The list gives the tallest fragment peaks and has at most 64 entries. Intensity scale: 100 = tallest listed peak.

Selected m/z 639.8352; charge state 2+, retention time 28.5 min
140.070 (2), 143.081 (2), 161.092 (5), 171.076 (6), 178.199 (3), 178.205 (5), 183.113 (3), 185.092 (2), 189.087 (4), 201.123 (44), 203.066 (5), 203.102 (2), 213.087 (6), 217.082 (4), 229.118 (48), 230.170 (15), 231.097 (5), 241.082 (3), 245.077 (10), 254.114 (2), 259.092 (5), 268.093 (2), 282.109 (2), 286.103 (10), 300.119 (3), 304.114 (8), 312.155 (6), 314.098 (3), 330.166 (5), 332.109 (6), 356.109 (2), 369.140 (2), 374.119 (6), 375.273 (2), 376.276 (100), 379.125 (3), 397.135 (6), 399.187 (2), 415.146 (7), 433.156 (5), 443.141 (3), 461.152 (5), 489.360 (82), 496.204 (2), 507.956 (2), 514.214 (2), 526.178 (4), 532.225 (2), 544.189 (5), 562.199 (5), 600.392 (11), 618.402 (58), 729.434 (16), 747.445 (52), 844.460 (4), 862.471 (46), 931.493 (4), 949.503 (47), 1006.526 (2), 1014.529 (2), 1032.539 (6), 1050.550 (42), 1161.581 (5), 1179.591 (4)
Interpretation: VETSDEEIK[TMT6plex]
Chance of being right: 0.99
Calculated mass: 1277.6554 Da | Mass error: +0.4 ppm | Backbone bonds with an ion: 8 of 8 | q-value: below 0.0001 | Source protein: Epoxide hydrolase 1 (Ephx1, Q9D379) | Protein's organism: Mus musculus | Residues whose order the peaks leave open: none
Labelled peaks: int. TS-CO at 161.09 | int. TS-H2O at 171.08 | int. TS at 189.09 | a(2) at 201.12 | int. SD at 203.07 | int. ET-CO at 203.10 | int. ET-H2O at 213.09 | int. DE-CO at 217.08 | b(2) at 229.12 | intact tag at 230.17 | int. ET at 231.10 | int. EE-H2O at 241.08 | int. DE at 245.08 | int. EE at 259.09 | int. TSD-H2O at 286.10 | int. TSD at 304.11 | b(3)-H2O at 312.16 | int. SDE-H2O at 314.10 | b(3) at 330.17 | int. SDE at 332.11 | int. DEE-H2O at 356.11 | int. DEE at 374.12 | y(1) at 376.28 | b(4)-H2O at 399.19 | int. ETSD at 433.16 | int. SDEE at 461.15 | y(2) at 489.36 | b(5)-H2O at 514.21 | b(5) at 532.23 | y(3)-H2O at 600.39 | y(3) at 618.40 | y(4)-H2O at 729.43 | y(4) at 747.45 | y(5)-H2O at 844.46 | y(5) at 862.47 | y(6)-H2O at 931.49 | y(6) at 949.50 | y(7)-H2O at 1032.54 | y(7) at 1050.55 | y(8)-H2O at 1161.58 | y(8) at 1179.59

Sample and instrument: Sample from Mus musculus. Experimental condition: run type: fraction series; material: liver; genotype: Hlcs floxed; time: 24 h fasted; tmt mix: eGFP-injected control and iCre-injected Hlcs liver knockout; fraction: 24. Proteins were digested with trypsin. Instrument and fragmentation method: Orbitrap Fusion Lumos, HCD.